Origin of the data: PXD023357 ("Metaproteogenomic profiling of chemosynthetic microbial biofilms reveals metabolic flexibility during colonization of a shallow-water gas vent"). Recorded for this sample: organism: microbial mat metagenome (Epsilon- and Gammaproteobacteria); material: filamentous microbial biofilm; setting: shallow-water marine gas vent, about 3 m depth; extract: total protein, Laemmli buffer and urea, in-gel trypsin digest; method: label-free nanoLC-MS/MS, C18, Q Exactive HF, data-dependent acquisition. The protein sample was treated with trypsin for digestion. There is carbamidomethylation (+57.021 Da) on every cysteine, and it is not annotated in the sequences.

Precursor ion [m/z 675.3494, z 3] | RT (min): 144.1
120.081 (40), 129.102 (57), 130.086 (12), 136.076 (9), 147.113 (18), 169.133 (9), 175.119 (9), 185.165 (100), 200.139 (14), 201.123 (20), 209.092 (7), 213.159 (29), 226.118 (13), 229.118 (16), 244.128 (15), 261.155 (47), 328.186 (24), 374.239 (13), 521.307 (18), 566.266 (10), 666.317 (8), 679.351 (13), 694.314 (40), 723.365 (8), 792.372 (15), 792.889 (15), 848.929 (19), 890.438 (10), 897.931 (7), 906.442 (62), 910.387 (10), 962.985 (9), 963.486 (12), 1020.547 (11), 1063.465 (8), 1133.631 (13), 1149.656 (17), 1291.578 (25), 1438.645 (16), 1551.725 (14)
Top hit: VIDLAEDRELFSDFINK, 0.99
Calculated monoisotopic mass: 2023.0262 Da | Intensity explained: 65% | Bond coverage: 8 of 16 | Residues whose order the peaks leave open: L4-F11, S12-D13
Interpreted peaks:
147.113: y1
261.155: y2
374.239: y3
521.307: y4
723.365: y6
848.929: y14++
906.442: y15++
962.985: y16++
213.159: b2
328.186: b3
129.102: y1-H2O
130.086: y1-NH3
244.128: y2-NH3
897.931: y15-NH3++
185.165: a2
201.123: internal-ID-CO
229.118: internal-ID
120.081: immonium F
963.486: y16++ isotope